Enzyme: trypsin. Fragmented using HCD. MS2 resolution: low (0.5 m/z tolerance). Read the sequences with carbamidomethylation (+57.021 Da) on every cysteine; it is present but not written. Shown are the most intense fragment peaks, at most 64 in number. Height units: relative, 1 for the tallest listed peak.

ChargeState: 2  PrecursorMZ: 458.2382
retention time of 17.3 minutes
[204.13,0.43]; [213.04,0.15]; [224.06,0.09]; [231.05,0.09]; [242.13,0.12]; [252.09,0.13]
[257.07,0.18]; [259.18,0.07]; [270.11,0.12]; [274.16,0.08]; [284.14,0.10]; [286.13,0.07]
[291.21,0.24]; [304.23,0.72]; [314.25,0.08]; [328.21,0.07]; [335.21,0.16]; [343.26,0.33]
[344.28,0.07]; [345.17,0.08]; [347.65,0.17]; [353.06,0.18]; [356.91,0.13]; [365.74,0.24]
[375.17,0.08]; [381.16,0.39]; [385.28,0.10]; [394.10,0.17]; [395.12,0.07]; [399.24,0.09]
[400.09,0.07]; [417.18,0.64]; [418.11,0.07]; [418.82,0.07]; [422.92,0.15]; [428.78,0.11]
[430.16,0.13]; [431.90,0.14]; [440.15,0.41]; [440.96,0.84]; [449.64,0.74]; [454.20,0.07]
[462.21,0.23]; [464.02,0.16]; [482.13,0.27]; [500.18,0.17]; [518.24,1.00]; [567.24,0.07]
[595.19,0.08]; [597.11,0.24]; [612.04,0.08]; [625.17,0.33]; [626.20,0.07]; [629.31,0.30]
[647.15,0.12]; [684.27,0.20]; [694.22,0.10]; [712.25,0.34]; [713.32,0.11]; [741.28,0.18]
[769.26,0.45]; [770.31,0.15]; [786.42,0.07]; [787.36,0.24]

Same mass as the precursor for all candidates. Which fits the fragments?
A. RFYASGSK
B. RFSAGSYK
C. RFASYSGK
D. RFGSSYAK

C, i.e. RFASYSGK. Count the b and y ions that match: 8 for A, 6 for B, 12 for C and 5 for D.

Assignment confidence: very strong
Marked peaks:
- y2, 204.13
- y3-17, 274.16
- b2-18, 286.13
- y3, 291.21
- b2, 304.23
- b3, 375.17
- y4, 454.20
- b4, 462.21
- y6-17, 595.19
- b5, 625.17
- b5 isotope, 626.20
- b6-18, 694.22
- b6, 712.25
- b6 isotope, 713.32
- y7-18 or a7, 741.28
- b7, 769.26
- b7 isotope, 770.31